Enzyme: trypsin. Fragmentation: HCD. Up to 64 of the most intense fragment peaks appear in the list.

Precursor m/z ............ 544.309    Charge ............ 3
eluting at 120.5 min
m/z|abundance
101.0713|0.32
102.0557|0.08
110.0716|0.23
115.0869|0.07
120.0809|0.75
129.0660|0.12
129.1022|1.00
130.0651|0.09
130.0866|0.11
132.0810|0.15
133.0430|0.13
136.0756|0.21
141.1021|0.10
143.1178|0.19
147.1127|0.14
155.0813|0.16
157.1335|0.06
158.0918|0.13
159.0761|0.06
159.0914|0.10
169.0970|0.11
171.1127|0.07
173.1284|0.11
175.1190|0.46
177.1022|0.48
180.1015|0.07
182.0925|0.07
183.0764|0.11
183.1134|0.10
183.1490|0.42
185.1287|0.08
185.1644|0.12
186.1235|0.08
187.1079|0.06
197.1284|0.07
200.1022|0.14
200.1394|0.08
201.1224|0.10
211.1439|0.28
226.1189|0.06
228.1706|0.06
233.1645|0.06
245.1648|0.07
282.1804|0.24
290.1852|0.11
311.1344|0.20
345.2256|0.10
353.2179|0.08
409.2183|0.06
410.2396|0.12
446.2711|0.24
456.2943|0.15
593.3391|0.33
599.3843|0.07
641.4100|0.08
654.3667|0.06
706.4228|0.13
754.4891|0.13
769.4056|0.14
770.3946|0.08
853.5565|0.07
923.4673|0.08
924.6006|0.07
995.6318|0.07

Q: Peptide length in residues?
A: Residues: 15.

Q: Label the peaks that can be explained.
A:
mz,ion
101.0713,imm Q
120.0809,imm F
133.0430,imm C(cam)
158.0918,y1-NH3+
175.1190,y1+
211.1439,b2-NH3+
228.1706,b2+
282.1804,internal-PLA
345.2256,y3+
410.2396,internal-PLAQ
446.2711,y4+
593.3391,y5+
706.4228,y6+
923.4673,y8+

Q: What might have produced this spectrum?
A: KVPLAQAGC[Carbamidomethyl]LFTGIR
Conf.: 99%

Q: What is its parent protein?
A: Arf-GAP with Rho-GAP domain, ANK repeat and PH domain-containing protein 3 (ARAP3, Q8WWN8), residues 1207 to 1221.

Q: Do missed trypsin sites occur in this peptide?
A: Number missed: 1, directly after K1.

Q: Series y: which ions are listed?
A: y1, y3, y4, y5, y6 and y8.

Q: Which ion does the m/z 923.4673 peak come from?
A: At m/z 923.4673: y8+, corresponding to the last 8 residues (GCLFTGIR), charge 1+.